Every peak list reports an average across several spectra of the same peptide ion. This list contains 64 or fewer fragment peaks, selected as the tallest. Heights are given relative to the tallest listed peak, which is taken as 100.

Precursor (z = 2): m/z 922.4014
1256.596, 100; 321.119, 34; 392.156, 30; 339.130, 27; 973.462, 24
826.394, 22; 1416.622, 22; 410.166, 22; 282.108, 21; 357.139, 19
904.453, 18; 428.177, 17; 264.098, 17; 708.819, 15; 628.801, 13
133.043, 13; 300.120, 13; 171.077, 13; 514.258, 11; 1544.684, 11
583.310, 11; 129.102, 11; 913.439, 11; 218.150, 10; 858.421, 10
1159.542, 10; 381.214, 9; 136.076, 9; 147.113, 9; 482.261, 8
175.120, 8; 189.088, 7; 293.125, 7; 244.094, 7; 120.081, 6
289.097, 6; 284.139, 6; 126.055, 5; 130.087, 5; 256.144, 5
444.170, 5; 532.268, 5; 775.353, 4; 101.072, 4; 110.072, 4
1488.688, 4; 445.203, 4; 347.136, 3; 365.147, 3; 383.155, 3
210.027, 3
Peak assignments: y1 (147.11), y2 (218.15), y3 (381.21), y4 (482.26), y5 (583.31), y7 (826.39), y8 (973.46), y9 (1159.54), y10 (1256.60), y10²⁺ (628.80), y11 (1416.62), y11²⁺ (708.82), y13 (1544.68), b2 (300.12), b3 (357.14), b4 (428.18), y1-H2O (129.10), y1-NH3 (130.09), b2-H2O (282.11), b3-H2O (339.13), b4-H2O (410.17), internal NE (244.09), internal PW-CO (256.14), internal PW (284.14), internal GAC[+57.0215] (289.10), internal C[+57.0215]PW (444.17), imm(Q) (101.07), imm(F) (120.08), imm(C(cam)) (133.04), imm(Y) (136.08)
Candidate: [+42.0106]-EQGAC[+57.0215]PWFNETTYAK (99%)
PTMs: acetylation on the N-terminus and carbamidomethylation on C5
Formula: C82H114N20O27S
Bonds covered: 12 of 14
Organism: Escherichia coli

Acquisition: Sampled organism(s): Escherichia coli. Fragmentation method: HCD.